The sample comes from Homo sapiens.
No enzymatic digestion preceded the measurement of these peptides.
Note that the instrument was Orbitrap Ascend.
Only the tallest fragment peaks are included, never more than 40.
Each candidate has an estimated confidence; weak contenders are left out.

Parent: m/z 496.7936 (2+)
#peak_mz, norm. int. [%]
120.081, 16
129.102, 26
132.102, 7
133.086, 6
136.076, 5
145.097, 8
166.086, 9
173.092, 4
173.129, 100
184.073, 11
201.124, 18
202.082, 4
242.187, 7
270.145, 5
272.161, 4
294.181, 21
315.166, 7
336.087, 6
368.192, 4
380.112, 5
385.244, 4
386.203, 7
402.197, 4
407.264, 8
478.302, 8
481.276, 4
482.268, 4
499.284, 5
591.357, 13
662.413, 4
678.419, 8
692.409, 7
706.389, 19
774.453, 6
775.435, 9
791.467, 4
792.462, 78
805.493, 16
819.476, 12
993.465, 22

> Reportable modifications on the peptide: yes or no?
No modifications to list.

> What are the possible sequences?
SLNSIALKF
Reliability: 99%

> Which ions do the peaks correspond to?
166.086  y1
294.181  y2
407.264  y3
478.302  y4
678.419  y6
792.462  y7
201.124  b2
315.166  b3
402.197  b4
774.453  y7-H2O
775.435  y7-NH3
173.129  a2
184.073  internal NS-H2O
202.082  internal NS
242.187  internal LK
272.161  internal SIA
385.244  internal SIAL
386.203  internal NSIA
120.081  imm F